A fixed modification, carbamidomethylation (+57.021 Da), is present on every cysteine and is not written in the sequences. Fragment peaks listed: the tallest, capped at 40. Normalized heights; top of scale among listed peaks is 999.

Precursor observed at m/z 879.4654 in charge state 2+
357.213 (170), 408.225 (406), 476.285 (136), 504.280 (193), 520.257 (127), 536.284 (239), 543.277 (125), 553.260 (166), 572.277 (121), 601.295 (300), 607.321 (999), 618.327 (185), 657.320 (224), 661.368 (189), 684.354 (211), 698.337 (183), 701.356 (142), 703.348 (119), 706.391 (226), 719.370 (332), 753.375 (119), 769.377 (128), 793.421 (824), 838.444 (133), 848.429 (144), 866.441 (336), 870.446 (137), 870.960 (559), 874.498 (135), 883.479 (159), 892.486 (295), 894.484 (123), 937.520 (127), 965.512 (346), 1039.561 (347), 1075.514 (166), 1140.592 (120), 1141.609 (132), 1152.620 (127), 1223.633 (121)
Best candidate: KIDFNTFVSVAQNFK (99%)
Formula: C82H124N20O23 | Precursor error: +0.8 ppm | Intensity explained: 70% | Backbone bonds with an ion: 10 of 14 | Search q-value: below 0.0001 | Residues the ladder does not order: K1-D3, N13-K15
Matched peaks:
  357.213 b3
  408.225 y3
  476.285 a4
  504.280 b4
  536.284 y4
  601.295 b5-NH3
  607.321 y5
  618.327 b5
  701.356 y12++
  706.391 y6
  719.370 b6
  793.421 y7
  838.444 a7
  848.429 b7-H2O
  866.441 b7
  870.960 p-NH3++
  892.486 y8
  937.520 a8
  965.512 b8
  1039.561 y9
  1140.592 y10

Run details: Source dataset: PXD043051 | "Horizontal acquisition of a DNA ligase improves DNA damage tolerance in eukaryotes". The sample is from Adineta vaga. Proteolysis: trypsin. These spectra were measured on timsTOF Pro.